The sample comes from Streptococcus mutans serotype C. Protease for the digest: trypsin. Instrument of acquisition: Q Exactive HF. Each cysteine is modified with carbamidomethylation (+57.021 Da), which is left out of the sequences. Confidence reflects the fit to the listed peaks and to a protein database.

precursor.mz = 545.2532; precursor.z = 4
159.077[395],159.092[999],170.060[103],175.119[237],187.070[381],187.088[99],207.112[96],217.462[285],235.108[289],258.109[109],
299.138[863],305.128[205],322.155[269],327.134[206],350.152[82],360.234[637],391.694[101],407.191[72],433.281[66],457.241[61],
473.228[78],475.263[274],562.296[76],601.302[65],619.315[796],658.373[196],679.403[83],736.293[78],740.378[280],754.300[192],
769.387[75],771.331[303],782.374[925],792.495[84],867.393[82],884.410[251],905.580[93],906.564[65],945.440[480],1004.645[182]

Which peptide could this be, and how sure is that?
KYDYSNIWYYYGSDGKR (near certain, 99%)

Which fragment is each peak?
y(4)+++ (159.092), y(7) (782.374), YY-CO internal (299.138), y(6) (619.315), y(3) (360.234), y(8) (945.440), b(6) (771.331), y(4) (475.263), WY-CO internal (322.155), b(7) (884.410), y(1) (175.119), YY internal (327.134), b(6)-NH3 (754.300), y(7)++ (391.694), y(6)+++ (207.112), b(7)-NH3 (867.393), WY internal (350.152), y(8)++ (473.228), y(5) (562.296), b(3) (407.191), y(6)-H2O (601.302)

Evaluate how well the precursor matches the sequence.
The error is -0.8 ppm relative to the theoretical m/z of 545.2536.

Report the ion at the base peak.
m/z 159.092: y(4)+++, the last 4 residues (DGKR), charge 3+.

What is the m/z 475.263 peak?
Peak at m/z 475.263, assigned y(4): the last 4 residues (DGKR), charge 1+.

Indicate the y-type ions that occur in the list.
y1, y3, y4, y5, y6, y7 and y8.